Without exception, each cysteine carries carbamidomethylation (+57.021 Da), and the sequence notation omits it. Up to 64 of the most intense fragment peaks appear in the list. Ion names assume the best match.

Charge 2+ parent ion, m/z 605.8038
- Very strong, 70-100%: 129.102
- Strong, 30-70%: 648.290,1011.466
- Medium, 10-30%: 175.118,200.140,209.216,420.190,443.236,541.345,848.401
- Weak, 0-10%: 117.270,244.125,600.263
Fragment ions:
175.118 y(1)
648.290 y(6)
848.401 y(8)
1011.466 y(9)
200.140 b(2)
Ranking:
* AKYSIAQCGGR - good, 90%
Mods: only the fixed ones
Elemental formula: C50H83N17O16S
Matched intensity: 44%
Backbone bonds with an ion: 4 of 10
Source protein: Cubilin (CUBN, O60494)
Organism: Homo sapiens
Precursor neutral mass: 1209.593 Da

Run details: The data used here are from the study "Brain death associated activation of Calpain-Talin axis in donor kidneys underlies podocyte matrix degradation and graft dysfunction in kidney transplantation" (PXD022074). Sample from Homo sapiens. Experimental condition: run type: fraction series; material: kidney cortex biopsy, pooled; fraction: gel slice 03. For digestion, trypsin was used. Instrument = Q Exactive HF.